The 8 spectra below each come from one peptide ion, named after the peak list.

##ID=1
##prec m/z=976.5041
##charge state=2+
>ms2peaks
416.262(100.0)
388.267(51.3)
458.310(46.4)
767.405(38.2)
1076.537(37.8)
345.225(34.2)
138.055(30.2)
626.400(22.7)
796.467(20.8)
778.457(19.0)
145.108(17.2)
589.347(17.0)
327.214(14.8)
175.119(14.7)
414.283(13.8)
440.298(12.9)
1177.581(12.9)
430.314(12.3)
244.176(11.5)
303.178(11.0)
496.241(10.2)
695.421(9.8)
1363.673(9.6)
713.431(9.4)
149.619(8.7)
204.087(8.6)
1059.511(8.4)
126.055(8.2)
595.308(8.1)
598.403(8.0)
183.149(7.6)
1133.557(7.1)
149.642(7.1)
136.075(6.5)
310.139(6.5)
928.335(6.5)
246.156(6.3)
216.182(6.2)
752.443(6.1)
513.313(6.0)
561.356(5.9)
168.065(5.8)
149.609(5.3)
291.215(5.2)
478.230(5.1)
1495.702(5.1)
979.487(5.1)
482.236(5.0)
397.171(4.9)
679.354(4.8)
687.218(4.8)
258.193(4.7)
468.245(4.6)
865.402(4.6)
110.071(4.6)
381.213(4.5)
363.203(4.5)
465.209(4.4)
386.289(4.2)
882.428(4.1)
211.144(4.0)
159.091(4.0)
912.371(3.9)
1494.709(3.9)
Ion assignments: 175.119: y(1) | 482.236: y(4) | 767.405: y(7) | 882.428: y(8) | 979.487: y(9) | 1076.537: y(10) | 1177.581: y(11) | 1363.673: y(12) | 1494.709: y(13) | 244.176: b(1) | 345.225: b(2) | 458.310: b(3) | 589.347: b(4) | 465.209: y(4)-NH3 | 865.402: y(8)-NH3 | 1059.511: y(10)-NH3 | 327.214: b(2)-H2O | 440.298: b(3)-H2O | 216.182: a(1) | 430.314: a(3) | 561.356: a(4) | 310.139: PPD internal | 397.171: PPDS internal | 496.241: PPDSV internal | 595.308: PPDSVV internal | 136.075: immonium Y | 159.091: immonium W | 145.108: tag ion | 1495.702: y(13) isotope
Candidates, best first:
- (+144.10)-VTIMWTPPDSVVSGYR (prob. 99%)
Modified residues: an iTRAQ 4-plex tag on the N-terminus
Mass error: -3.0 ppm
Matched intensity: 46%
Protein: Fibronectin (Fn1, P11276)

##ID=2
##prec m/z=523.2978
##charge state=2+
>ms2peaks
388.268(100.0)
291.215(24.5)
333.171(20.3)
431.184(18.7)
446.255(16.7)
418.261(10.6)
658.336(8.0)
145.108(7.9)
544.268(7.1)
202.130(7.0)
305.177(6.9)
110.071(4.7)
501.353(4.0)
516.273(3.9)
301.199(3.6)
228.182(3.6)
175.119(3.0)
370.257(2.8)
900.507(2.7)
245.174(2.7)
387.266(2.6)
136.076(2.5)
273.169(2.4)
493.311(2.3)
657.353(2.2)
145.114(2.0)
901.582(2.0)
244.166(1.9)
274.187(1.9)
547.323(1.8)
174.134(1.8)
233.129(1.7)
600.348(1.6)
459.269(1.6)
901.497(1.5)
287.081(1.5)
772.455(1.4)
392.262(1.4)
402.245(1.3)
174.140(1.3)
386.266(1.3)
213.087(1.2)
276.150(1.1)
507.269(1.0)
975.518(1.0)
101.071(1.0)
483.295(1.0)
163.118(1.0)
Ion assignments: 291.215: y(1) | 388.268: y(2) | 600.348: y(4) | 202.130: b(1) | 333.171: b(2) | 446.255: b(3) | 658.336: b(5) | 274.187: y(1)-NH3 | 370.257: y(2)-H2O | 174.134: a(1) | 305.177: a(2) | 418.261: a(3) | 213.087: PD internal | 145.108: tag ion
Candidates, best first:
- (+144.10)-GMLPDPK(+144.10) (prob. 90%)
Modified residues: an iTRAQ 4-plex tag on the N-terminus and an iTRAQ 4-plex tag on K7
Mass error: -6.8 ppm
Matched intensity: 69%

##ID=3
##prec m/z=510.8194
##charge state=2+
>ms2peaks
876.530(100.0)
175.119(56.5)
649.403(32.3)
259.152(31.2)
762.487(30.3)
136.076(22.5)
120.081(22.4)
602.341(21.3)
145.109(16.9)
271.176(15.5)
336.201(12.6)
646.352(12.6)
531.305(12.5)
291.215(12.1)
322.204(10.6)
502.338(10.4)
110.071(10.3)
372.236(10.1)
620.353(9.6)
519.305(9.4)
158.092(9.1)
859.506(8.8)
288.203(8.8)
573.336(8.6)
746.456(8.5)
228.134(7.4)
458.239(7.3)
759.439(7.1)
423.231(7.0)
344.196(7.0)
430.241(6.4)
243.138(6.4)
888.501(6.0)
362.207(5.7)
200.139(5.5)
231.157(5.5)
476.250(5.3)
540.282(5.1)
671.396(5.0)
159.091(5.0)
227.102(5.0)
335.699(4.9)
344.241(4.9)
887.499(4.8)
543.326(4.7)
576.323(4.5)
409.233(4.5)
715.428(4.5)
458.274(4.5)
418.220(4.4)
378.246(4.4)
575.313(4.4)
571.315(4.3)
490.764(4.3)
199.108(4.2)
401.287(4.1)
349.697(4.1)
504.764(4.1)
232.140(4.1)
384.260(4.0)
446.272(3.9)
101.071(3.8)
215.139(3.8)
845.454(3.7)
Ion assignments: 175.119: y(1) | 288.203: y(2) | 401.287: y(3) | 502.338: y(4) | 649.403: y(5) | 762.487: y(6) | 259.152: b(1) | 372.236: b(2) | 519.305: b(3) | 620.353: b(4) | 158.092: y(1)-NH3 | 271.176: y(2)-NH3 | 384.260: y(3)-NH3 | 602.341: b(4)-H2O | 715.428: b(5)-H2O | 231.157: a(1) | 344.241: a(2) | 215.139: TI internal | 344.196: IFT-H2O internal | 362.207: IFT internal | 120.081: immonium F | 145.109: tag ion
Candidates, best first:
- (+144.10)-NIFTIIR (prob. 99%)
Modified residues: an iTRAQ 4-plex tag on the N-terminus
Mass error: -0.7 ppm
Matched intensity: 46%
Protein: Uncharacterized protein (4930579C12Rik, Q8CDN2)

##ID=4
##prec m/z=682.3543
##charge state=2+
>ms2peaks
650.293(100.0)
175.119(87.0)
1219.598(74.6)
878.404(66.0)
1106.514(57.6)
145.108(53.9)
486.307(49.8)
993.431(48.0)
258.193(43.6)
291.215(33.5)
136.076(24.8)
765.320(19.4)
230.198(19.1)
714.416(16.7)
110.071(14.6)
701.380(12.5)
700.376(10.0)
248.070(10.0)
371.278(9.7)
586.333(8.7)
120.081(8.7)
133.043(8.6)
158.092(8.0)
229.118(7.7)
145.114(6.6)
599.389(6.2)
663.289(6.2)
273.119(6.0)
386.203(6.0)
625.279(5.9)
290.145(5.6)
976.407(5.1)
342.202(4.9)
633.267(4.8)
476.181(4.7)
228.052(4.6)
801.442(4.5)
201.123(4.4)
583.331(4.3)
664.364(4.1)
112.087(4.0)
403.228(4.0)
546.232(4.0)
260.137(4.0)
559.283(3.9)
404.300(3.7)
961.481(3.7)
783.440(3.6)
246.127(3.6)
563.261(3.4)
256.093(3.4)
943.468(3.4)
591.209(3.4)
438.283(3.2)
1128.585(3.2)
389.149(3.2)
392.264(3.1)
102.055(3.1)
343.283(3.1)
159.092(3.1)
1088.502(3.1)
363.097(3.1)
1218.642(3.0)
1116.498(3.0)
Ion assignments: 175.119: y(1) | 290.145: y(2) | 403.228: y(3) | 563.261: y(4) | 650.293: y(5) | 765.320: y(6) | 878.404: y(7) | 993.431: y(8) | 1106.514: y(9) | 258.193: b(1) | 371.278: b(2) | 486.307: b(3) | 599.389: b(4) | 714.416: b(5) | 801.442: b(6) | 961.481: b(7) | 158.092: y(1)-NH3 | 273.119: y(2)-NH3 | 386.203: y(3)-NH3 | 546.232: y(4)-NH3 | 633.267: y(5)-NH3 | 976.407: y(8)-NH3 | 1088.502: y(9)-H2O | 783.440: b(6)-H2O | 943.468: b(7)-H2O | 230.198: a(1) | 343.283: a(2) | 201.123: ID-CO internal | 229.118: ID internal | 248.070: SC(+57.02) internal | 342.202: IDL internal | 363.097: DSC(+57.02) internal | 389.149: C(+57.02)ID internal | 476.181: LDSC(+57.02) internal | 112.087: immonium R-NH3 | 133.043: immonium C(cam) | 145.108: tag ion
Candidates, best first:
- (+144.10)-LIDLDSC(+57.02)IDR (prob. 99%)
Modified residues: an iTRAQ 4-plex tag on the N-terminus and carbamidomethylation on C7
Mass error: +0.4 ppm
Matched intensity: 73%
Protein: Bis(5'-adenosyl)-triphosphatase enpp4 (Enpp4, Q8BTJ4)

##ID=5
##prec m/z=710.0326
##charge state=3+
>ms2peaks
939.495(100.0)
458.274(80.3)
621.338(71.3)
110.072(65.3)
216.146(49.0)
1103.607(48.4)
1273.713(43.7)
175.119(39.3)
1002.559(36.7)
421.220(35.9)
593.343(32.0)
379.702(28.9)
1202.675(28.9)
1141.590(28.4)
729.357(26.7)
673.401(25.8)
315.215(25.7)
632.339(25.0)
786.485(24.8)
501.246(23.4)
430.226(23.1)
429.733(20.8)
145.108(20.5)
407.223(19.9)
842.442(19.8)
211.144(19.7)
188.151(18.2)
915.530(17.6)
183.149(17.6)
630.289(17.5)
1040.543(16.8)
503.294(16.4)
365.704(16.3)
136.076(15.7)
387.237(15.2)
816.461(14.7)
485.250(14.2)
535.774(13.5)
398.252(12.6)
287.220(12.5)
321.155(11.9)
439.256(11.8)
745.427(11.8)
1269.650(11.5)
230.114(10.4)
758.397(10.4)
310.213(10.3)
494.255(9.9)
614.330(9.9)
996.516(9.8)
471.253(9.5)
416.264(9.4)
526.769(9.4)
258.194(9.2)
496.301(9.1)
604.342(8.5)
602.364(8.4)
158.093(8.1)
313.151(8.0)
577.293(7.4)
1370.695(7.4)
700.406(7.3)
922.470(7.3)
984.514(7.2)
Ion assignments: 175.119: y(1) | 501.246: y(3) | 630.289: y(4) | 729.357: y(5) | 842.442: y(6) | 939.495: y(7) | 1040.543: y(8) | 1141.590: y(9) | 1269.650: y(10) | 1370.695: y(11) | 258.194: b(1) | 387.237: b(2) | 458.274: b(3) | 621.338: b(4) | 758.397: b(5) | 379.702: b(5)(2+) | 430.226: b(6)(2+) | 494.255: b(7)(2+) | 158.093: y(1)-NH3 | 321.155: y(2)-NH3 | 922.470: y(7)-NH3 | 421.220: b(6)-H2O(2+) | 485.250: b(7)-H2O(2+) | 535.774: b(8)-H2O(2+) | 593.343: a(4) | 183.149: PL-CO internal | 211.144: PL internal | 230.114: TQ internal | 310.213: PLV internal | 439.256: PLVE internal | 110.072: immonium H | 136.076: immonium Y | 145.108: tag ion
Candidates, best first:
- (+144.10)-LEAYHTQTTPLVEYYR (prob. 99%)
Modified residues: an iTRAQ 4-plex tag on the N-terminus
Mass error: +0.1 ppm
Matched intensity: 59%
Protein: Adenylate kinase 2, mitochondrial (Ak2, Q9WTP6)

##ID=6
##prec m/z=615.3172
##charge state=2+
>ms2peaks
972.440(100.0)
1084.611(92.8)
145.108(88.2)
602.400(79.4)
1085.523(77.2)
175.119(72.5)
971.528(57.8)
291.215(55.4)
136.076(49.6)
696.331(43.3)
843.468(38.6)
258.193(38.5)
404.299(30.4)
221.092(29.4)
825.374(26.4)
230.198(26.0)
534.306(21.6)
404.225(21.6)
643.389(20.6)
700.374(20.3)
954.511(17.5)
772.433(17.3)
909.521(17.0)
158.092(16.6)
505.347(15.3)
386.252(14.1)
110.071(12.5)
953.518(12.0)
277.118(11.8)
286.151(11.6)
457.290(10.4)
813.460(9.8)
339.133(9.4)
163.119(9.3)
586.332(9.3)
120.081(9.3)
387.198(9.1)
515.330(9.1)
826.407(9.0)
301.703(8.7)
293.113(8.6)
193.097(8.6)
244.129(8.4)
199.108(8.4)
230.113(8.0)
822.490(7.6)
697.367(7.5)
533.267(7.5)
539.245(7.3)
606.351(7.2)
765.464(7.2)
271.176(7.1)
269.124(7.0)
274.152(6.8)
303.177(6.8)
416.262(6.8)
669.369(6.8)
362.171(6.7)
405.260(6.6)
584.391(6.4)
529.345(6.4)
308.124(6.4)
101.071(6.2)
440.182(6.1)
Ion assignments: 175.119: y(1) | 303.177: y(2) | 404.225: y(3) | 533.267: y(4) | 696.331: y(5) | 825.374: y(6) | 972.440: y(7) | 258.193: b(1) | 405.260: b(2) | 534.306: b(3) | 697.367: b(4) | 826.407: b(5) | 158.092: y(1)-NH3 | 286.151: y(2)-NH3 | 387.198: y(3)-NH3 | 230.198: a(1) | 669.369: a(4) | 440.182: FEY internal | 101.071: immonium Q | 120.081: immonium F | 136.076: immonium Y | 145.108: tag ion
Candidates, best first:
- (+144.10)-IFEYETQR (prob. 99%)
Modified residues: an iTRAQ 4-plex tag on the N-terminus
Mass error: -0.9 ppm
Matched intensity: 42%
Protein: Emerin (Emd, O08579)

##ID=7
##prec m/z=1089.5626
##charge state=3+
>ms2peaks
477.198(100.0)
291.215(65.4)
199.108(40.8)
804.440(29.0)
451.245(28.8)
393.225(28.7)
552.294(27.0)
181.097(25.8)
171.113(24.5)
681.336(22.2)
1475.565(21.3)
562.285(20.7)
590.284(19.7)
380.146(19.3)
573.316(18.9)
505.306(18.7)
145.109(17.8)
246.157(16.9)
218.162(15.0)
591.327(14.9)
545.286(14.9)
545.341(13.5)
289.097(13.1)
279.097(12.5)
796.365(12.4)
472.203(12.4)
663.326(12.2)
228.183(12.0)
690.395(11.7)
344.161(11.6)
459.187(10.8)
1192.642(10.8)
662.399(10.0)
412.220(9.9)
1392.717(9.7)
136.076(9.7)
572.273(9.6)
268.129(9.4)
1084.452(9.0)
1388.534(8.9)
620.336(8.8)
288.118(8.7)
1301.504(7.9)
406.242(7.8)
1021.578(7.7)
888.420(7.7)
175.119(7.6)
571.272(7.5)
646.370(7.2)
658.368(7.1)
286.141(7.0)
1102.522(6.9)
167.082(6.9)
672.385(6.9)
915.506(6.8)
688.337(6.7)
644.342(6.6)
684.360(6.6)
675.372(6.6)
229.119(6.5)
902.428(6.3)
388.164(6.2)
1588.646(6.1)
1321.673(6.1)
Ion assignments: 291.215: y(1) | 406.242: y(2) | 505.306: y(3) | 620.336: y(4) | 1021.578: y(6) | 1192.642: y(8) | 1321.673: y(9) | 1392.717: y(10) | 246.157: b(1) | 393.225: b(2) | 591.327: b(4) | 690.395: b(5) | 804.440: b(6) | 573.316: b(4)-H2O | 672.385: b(5)-H2O | 218.162: a(1) | 662.399: a(5) | 268.129: PST-H2O internal | 286.141: PST internal | 288.118: TGE internal | 388.164: C(+57.02)QV internal | 412.220: PTVN internal | 472.203: PSTGE internal | 571.272: PSTGEV internal | 145.109: tag ion
Candidates, best first:
- (+144.10)-TFPTVNPSTGEVIC(+57.02)QVAEGNK(+144.10)EDVDK(+144.10) (prob. 90%)
Modified residues: an iTRAQ 4-plex tag on the N-terminus, carbamidomethylation on C14, an iTRAQ 4-plex tag on K21 and an iTRAQ 4-plex tag on K26
Mass error: +4.8 ppm
Matched intensity: 38%
Protein: Aldehyde dehydrogenase, mitochondrial (Aldh2, P47738)

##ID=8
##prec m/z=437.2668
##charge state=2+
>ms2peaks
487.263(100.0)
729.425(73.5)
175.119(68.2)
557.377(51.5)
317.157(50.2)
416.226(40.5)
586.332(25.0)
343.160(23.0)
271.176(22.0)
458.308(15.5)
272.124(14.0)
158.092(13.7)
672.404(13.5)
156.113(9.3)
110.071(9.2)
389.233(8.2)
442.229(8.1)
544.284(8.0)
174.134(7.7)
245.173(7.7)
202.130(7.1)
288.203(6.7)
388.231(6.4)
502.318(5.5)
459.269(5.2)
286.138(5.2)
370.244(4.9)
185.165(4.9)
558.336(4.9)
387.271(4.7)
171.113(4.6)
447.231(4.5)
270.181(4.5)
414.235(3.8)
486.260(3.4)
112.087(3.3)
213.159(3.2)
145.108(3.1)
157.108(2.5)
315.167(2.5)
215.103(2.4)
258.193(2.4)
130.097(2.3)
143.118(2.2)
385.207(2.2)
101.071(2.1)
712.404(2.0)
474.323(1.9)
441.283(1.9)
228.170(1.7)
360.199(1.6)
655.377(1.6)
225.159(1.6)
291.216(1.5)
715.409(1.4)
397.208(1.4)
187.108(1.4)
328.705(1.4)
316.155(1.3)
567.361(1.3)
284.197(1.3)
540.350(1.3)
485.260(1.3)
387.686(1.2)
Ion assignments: 175.119: y(1) | 288.203: y(2) | 387.271: y(3) | 458.308: y(4) | 557.377: y(5) | 672.404: y(6) | 202.130: b(1) | 317.157: b(2) | 416.226: b(3) | 487.263: b(4) | 586.332: b(5) | 157.108: y(1)-H2O | 158.092: y(1)-NH3 | 271.176: y(2)-NH3 | 370.244: y(3)-NH3 | 441.283: y(4)-NH3 | 540.350: y(5)-NH3 | 655.377: y(6)-NH3 | 174.134: a(1) | 388.231: a(3) | 459.269: a(4) | 558.336: a(5) | 143.118: VA-CO internal | 171.113: VA internal | 185.165: VI-CO internal | 187.108: DV-CO internal | 213.159: VI internal | 215.103: DV internal | 270.181: VAV internal | 284.197: AVI internal | 286.138: DVA internal | 385.207: DVAV internal | 112.087: immonium R-NH3 | 145.108: tag ion
Candidates, best first:
- (+144.10)-GDVAVIR (prob. 99%)
Modified residues: an iTRAQ 4-plex tag on the N-terminus
Mass error: -1.3 ppm
Matched intensity: 70%
Protein: Trifunctional enzyme subunit alpha, mitochondrial (Hadha, Q8BMS1)

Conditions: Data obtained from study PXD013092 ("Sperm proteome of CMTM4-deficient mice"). The sample material stems from Mus musculus. The proteins had been digested by trypsin. The experiment used Q Exactive as its mass spectrometer.